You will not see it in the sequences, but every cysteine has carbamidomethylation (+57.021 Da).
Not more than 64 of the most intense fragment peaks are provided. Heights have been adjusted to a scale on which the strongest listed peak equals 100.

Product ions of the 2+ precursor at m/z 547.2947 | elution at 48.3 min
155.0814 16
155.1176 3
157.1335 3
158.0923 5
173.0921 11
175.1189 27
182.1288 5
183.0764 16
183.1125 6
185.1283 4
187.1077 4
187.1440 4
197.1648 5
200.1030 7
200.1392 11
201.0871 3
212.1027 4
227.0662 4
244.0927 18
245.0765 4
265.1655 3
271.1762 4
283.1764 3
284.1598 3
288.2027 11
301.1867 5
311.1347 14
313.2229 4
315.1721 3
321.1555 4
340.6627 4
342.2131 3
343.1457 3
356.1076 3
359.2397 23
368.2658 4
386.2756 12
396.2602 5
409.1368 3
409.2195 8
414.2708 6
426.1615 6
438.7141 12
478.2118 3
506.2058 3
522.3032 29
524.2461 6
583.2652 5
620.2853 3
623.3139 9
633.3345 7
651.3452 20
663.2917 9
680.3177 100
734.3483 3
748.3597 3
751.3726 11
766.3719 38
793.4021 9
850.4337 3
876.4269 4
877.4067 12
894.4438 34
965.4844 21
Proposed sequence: KATIPGGMYR 99%
PTMs: none | Calculated monoisotopic mass: 1092.5750 Da | Precursor error: -0.1 ppm | Species: Ruegeria pomeroyi | Residues the ladder does not order: G6-Y9
Annotated peaks:
155.0814 16 int PG
155.1176 3 unknown
157.1335 3 unknown
158.0923 5 y(1)-NH3
173.0921 11 int AT
175.1189 27 y(1)
182.1288 5 b(2)-H2O
183.0764 16 unknown
183.1125 6 b(2)-NH3
185.1283 4 unknown
187.1077 4 unknown
187.1440 4 unknown
197.1648 5 unknown
200.1030 7 unknown
200.1392 11 b(2)
201.0871 3 unknown
212.1027 4 int PGG
227.0662 4 unknown
244.0927 18 unknown
245.0765 4 unknown
265.1655 3 unknown
271.1762 4 unknown
283.1764 3 b(3)-H2O
284.1598 3 b(3)-NH3
288.2027 11 unknown
301.1867 5 b(3)
311.1347 14 unknown
313.2229 4 unknown
315.1721 3 unknown
321.1555 4 y(2)-NH3
340.6627 4 y(6)²⁺
342.2131 3 unknown
343.1457 3 int PGGM
356.1076 3 unknown
359.2397 23 unknown
368.2658 4 unknown
386.2756 12 a(4)
396.2602 5 b(4)-H2O
409.1368 3 unknown
409.2195 8 unknown
414.2708 6 b(4)
426.1615 6 unknown
438.7141 12 unknown
478.2118 3 unknown
506.2058 3 int PGGMY
522.3032 29 unknown
524.2461 6 unknown
583.2652 5 y(5)
620.2853 3 unknown
623.3139 9 unknown
633.3345 7 unknown
651.3452 20 unknown
663.2917 9 y(6)-NH3
680.3177 100 y(6)
734.3483 3 unknown
748.3597 3 unknown
751.3726 11 unknown
766.3719 38 unknown
793.4021 9 y(7)
850.4337 3 unknown
876.4269 4 unknown
877.4067 12 unknown
894.4438 34 y(8)
965.4844 21 y(9)
Another precursor seems to contribute: EAQDEYALR (2+, m/z 547.76): 201.0871 [b(2)]; 288.2027 [y(2)]; 359.2397 [y(3)]; 522.3032 [y(4)]; 651.3452 [y(5)]; 766.3719 [y(6)]

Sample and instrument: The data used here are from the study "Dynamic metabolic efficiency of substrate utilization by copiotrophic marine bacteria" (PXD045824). The study's record names Alteromonas macleodii and Ruegeria pomeroyi DSS-3. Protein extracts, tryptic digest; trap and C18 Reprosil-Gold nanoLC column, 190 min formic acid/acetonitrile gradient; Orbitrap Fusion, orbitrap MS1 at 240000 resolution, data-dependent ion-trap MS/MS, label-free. Sample conditions: strain: DSS-3; material: cells; medium: glucose + acetate. Peptides were generated by digestion with trypsin. The peptides were measured on Orbitrap Fusion.